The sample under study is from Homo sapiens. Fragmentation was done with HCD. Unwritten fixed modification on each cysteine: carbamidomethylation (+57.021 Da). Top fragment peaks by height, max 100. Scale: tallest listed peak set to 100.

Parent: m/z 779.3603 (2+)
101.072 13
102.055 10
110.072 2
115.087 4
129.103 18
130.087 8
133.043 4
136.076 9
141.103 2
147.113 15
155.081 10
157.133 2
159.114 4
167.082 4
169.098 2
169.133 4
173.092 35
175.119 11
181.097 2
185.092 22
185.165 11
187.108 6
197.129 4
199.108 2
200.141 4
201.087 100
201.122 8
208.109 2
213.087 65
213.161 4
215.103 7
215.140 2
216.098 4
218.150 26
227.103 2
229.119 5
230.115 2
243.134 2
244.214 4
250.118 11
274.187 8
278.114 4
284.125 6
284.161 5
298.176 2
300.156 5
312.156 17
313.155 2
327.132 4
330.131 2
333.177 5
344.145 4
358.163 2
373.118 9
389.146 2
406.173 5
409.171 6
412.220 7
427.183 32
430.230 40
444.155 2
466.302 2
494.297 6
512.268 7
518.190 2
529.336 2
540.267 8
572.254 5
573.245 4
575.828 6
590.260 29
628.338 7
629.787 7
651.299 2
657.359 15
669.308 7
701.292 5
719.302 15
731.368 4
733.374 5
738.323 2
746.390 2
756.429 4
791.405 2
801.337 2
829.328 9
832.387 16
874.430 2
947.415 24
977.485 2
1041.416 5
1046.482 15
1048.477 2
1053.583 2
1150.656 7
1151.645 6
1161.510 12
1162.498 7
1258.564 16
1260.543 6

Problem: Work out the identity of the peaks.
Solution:
147.113  y1 +K
218.150  y2 +A
333.177  y3 +D
430.230  y4 +P
590.260  y5 +C
719.302  y6 +E
832.387  y7 +L
947.415  y8 +D
1046.482  y9 +V
1161.510  y10 +D
1258.564  y11 +P
629.787  y11++
201.087  b2 +AE
300.156  b3 +V
129.103  y1-H2O
130.087  y1-NH3
200.141  y2-H2O
201.122  y2-NH3
412.220  y4-H2O
572.254  y5-H2O
701.292  y6-H2O
173.092  a2
169.133  internal VP-CO
185.092  internal PD-CO
187.108  internal DV-CO
197.129  internal VP
213.087  internal PD
215.103  internal DV
215.140  internal LE-CO
229.119  internal EV
243.134  internal LE
284.125  internal PDA
312.156  internal VPD
330.131  internal DVD
358.163  internal DLE
373.118  internal CPD
427.183  internal PDVD
444.155  internal CPDA
518.190  internal DLEC
540.267  internal PDVDL
669.308  internal PDVDLE
102.055  immonium E
133.043  immonium C(cam)

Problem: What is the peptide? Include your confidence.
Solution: AEVPDVDLECPDAK [very strong]

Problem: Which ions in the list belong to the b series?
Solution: b2 and b3.

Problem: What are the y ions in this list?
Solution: y1, y2, y3, y4, y5, y6, y7, y8, y9, y10 and y11.

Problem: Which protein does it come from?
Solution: Neuroblast differentiation-associated protein AHNAK (AHNAK, Q09666), residues 1824 to 1837.

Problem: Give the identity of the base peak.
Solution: At m/z 201.087: b2, corresponding to the first 2 residues (AE), charge 1+.